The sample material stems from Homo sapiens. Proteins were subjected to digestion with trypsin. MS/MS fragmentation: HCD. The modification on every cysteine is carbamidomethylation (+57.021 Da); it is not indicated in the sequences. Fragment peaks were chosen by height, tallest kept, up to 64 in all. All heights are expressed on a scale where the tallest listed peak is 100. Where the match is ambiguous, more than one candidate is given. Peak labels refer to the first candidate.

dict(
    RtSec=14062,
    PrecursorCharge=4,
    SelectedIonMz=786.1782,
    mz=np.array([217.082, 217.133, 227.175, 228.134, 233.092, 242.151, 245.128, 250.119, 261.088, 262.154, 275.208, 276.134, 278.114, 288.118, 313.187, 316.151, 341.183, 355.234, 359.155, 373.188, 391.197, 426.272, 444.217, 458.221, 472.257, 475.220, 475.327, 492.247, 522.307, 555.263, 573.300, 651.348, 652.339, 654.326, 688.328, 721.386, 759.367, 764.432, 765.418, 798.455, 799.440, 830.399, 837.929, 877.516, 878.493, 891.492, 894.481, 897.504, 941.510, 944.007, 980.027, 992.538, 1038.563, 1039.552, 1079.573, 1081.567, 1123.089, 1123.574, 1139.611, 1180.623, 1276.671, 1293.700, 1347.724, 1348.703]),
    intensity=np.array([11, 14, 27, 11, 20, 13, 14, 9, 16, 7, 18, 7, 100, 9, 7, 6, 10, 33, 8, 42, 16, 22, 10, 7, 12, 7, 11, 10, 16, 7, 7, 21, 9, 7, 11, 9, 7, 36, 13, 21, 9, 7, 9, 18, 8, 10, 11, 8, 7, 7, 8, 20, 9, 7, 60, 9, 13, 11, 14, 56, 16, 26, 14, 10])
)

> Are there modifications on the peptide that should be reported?
Nope.

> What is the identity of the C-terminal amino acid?
It is lysine (K).

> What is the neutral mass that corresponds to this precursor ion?
That works out to 3140.684 Da: (m/z − 1.00728) × 4.

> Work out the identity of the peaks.
373.188 int. PFQ | 355.234 b3 | 227.175 b2 | 426.272 b4 | 798.455 b7 | 275.208 y2 | 1276.671 y11 | 1139.611 y10 | 1347.724 y12 | 1123.089 y21++ | 242.151 int. AAV | 472.257 int. PFQV | 894.481 y16++ | 688.328 int. PFQVTD | 475.327 y4 | 891.492 y8 | 1038.563 y9 | 288.118 int. TDA | 721.386 y6 | 837.929 y15++ | 897.504 b8 | 359.155 int. TDAA | 944.007 y17++ | 573.300 int. PFQVT | 313.187 int. IQA | 316.151 int. VTD

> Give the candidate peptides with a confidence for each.
LIQAPFQVTDAAVLNNVAHTFGLMDTVKK - 0.99

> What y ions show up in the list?
y2, y4, y6, y8, y9, y10, y11, y12, y15, y16, y17 and y21.

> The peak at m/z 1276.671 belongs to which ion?
The ion at m/z 1276.671 is y11, corresponding to the last 11 residues (HTFGLMDTVKK), charge 1+.

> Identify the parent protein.
Glucocorticoid modulatory element-binding protein 1 (GMEB1, Q9Y692), residues 291 to 319.